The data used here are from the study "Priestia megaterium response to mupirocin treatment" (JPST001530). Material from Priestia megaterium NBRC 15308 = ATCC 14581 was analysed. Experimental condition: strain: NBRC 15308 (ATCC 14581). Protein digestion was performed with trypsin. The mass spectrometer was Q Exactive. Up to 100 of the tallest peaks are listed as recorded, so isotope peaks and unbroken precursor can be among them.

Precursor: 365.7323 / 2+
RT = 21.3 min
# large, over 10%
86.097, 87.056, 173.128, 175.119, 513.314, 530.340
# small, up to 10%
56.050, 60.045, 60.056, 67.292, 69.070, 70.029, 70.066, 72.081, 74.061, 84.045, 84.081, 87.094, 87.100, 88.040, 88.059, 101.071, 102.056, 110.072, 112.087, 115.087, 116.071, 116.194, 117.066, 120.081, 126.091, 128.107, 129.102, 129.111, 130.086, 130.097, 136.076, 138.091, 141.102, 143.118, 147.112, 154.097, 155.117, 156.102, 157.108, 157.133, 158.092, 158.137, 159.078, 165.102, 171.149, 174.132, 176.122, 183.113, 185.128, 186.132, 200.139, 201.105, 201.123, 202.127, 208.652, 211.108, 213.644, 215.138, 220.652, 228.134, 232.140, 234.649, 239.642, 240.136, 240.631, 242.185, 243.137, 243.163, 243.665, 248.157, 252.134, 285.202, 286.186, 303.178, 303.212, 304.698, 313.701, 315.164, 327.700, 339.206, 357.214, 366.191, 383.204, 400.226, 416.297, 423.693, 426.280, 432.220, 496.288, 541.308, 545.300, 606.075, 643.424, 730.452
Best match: SLGVARK
Match probability: 95%
Close rivals: n/a
Explained intensity: 68%; Cleavages seen: 5 of 6; Protein match: MFS transporter (HFZ78_08535, A0A6H1PB59); Protein's organism: Priestia megaterium; Neutral mass: 729.450 Da; Residues the ladder does not order: G3-V4
Assigned peaks:
a1: 60.045
immonium V: 72.081
immonium K-NH3: 84.081
immonium L/I: 86.097
immonium L/I M+1: 87.100
immonium R-NH3: 112.087
y1-H2O: 129.102
y1-NH3: 130.086
y1: 147.112
a2: 173.128
a2 M+1: 174.132
b2-H2O: 183.113
b2: 201.123
b2 M+1: 202.127
internal-GVA: 228.134
b3-H2O: 240.136
y2-H2O: 285.202
y2-NH3: 286.186
y2: 303.212
y6-NH3++: 313.701
b4-H2O: 339.206
b4: 357.214
y5-NH3: 513.314
y5: 530.340
y6: 643.424
parent: 730.452